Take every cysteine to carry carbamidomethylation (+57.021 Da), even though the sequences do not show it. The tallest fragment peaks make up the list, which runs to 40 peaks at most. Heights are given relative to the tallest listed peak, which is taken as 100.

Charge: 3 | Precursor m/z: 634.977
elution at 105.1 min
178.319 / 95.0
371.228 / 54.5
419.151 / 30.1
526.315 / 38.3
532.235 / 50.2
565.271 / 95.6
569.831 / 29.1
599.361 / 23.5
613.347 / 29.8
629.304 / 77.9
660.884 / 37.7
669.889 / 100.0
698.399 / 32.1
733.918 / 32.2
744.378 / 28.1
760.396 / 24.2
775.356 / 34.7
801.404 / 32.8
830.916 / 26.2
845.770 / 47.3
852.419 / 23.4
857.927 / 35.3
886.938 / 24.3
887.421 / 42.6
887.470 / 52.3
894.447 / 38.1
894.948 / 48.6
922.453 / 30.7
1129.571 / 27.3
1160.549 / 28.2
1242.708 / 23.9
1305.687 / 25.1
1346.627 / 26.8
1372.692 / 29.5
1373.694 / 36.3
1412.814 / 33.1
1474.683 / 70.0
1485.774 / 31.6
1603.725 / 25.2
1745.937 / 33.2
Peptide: NGNDLDKTIDGWAGEVAK
ID confidence: fairly confident
Alternative assignments: none close
Molecular formula: C81H127N23O30 | Calculated monoisotopic mass: 1901.9119 Da | Bonds covered: 8 of 17 | Residues the ladder does not order: G2-L5, D6-D10, A13-G14, V16-A17
Assignments:
178.319 / 95.0 (?)
371.228 / 54.5 (?)
419.151 / 30.1 (?)
526.315 / 38.3 (?)
532.235 / 50.2 (?)
565.271 / 95.6 (y11-NH3^2)
569.831 / 29.1 (?)
599.361 / 23.5 (?)
613.347 / 29.8 (?)
629.304 / 77.9 (precursor-NH3^3)
660.884 / 37.7 (?)
669.889 / 100.0 (?)
698.399 / 32.1 (?)
733.918 / 32.2 (?)
744.378 / 28.1 (z7)
760.396 / 24.2 (y7)
775.356 / 34.7 (?)
801.404 / 32.8 (z8)
830.916 / 26.2 (?)
845.770 / 47.3 (?)
852.419 / 23.4 (?)
857.927 / 35.3 (y16-NH3^2)
886.938 / 24.3 (z17^2)
887.421 / 42.6 (c17^2)
887.470 / 52.3 (?)
894.447 / 38.1 (?)
894.948 / 48.6 (y17^2)
922.453 / 30.7 (?)
1129.571 / 27.3 (?)
1160.549 / 28.2 (c11)
1242.708 / 23.9 (?)
1305.687 / 25.1 (?)
1346.627 / 26.8 (c12)
1372.692 / 29.5 (?)
1373.694 / 36.3 (z13)
1412.814 / 33.1 (?)
1474.683 / 70.0 (c14)
1485.774 / 31.6 (y14-NH3)
1603.725 / 25.2 (c15)
1745.937 / 33.2 (?)

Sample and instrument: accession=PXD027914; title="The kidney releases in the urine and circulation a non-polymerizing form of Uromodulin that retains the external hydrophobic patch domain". Sample conditions: organism: Homo sapiens; method: Orbitrap Fusion Lumos, trypsin digest, EThcD. The digest was prepared with trypsin. Acquired with EThcD fragmentation.